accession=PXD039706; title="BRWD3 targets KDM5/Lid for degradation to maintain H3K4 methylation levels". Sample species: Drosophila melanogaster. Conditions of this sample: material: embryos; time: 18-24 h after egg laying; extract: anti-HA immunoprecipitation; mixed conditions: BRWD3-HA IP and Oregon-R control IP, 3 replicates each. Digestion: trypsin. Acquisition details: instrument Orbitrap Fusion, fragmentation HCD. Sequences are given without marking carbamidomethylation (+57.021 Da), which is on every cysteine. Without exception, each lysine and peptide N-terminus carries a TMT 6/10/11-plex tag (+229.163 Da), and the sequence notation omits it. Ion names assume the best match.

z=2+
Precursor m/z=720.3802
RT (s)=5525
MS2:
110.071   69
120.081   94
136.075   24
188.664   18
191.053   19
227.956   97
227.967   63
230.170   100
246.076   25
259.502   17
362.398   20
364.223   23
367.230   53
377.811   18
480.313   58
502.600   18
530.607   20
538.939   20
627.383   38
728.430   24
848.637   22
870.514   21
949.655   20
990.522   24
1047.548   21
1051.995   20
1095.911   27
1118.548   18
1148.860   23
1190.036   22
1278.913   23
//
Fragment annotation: 367.230 [b1]; 480.313 [b2]; 627.383 [b3]; 728.430 [b4]; 990.522 [b6]; 1047.548 [b7]; 110.071 [Imm-H]; 120.081 [Imm-F]; 230.170 [intact tag]
Best match: HIFTFDGLNF, very high, 99%
Matched intensity: 46% | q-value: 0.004 | From protein: Apolipophorins (apolpp, Q9V496) | Protein positions: 2795-2804 | Order not shown by the fragments: F5-D6, L8-F10